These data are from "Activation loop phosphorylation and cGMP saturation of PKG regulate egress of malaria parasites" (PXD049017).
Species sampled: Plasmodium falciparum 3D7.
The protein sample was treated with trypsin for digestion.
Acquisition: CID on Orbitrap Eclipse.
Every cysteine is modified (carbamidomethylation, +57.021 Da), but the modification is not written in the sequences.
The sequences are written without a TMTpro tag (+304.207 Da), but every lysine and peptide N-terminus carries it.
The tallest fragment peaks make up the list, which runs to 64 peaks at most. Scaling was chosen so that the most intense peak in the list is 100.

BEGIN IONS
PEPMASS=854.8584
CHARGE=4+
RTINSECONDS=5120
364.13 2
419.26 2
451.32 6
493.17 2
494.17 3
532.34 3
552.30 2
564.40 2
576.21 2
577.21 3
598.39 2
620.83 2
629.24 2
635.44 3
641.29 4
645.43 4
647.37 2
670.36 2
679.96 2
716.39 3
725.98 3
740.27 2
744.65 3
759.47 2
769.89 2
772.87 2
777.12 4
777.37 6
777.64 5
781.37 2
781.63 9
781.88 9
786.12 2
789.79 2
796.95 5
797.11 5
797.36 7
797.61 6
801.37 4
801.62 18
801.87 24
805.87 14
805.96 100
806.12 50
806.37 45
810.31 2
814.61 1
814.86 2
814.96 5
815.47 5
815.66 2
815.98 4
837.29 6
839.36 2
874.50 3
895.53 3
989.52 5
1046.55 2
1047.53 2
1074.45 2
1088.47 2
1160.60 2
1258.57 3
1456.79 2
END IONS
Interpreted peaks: b1 (419.26); y1 (451.32); b2 (532.34); y6++ (552.30); y7++ (620.83); y13+++ (641.29); b3 (645.43); y8++ (670.36); b4 (759.47); b5 (874.50); b6 (989.52); b7 (1046.55)
Putative IDs:
#1 NILNDDGS(ph)S(ph)DGNDT(ph)DVHSM(ox)FDRK (80%)
Observed mass: 3415.404 Da